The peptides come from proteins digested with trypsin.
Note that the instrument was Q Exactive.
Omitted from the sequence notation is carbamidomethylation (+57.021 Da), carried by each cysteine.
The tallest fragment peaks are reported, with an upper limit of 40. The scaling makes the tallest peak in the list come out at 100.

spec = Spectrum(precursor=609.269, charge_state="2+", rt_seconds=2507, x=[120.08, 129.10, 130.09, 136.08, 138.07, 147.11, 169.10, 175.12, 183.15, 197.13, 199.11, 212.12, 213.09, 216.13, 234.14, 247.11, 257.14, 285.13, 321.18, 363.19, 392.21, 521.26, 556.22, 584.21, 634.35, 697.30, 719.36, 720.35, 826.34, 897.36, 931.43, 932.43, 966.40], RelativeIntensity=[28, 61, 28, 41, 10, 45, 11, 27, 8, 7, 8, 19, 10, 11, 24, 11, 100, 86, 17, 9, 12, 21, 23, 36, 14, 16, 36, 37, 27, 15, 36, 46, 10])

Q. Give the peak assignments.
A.
147.11	y1
234.14	y2
321.18	y3
392.21	y4
521.26	y5
634.35	y6
584.21	b5
697.30	b6
826.34	b7
897.36	b8
129.10	y1-H2O
130.09	y1-NH3
216.13	y2-H2O
966.40	b9-H2O
247.11	a2
556.22	a5
136.08	imm. Y

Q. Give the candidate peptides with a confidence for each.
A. [Gln->pyro-Glu]-QYGDHLEASSK
Estimated probability: 90%

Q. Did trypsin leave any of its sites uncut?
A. Missed sites: 0.

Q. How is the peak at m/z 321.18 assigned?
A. The ion y3 accounts for m/z 321.18: the last 3 residues (SSK), charge 1+.

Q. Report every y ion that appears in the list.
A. y1, y2, y3, y4, y5 and y6.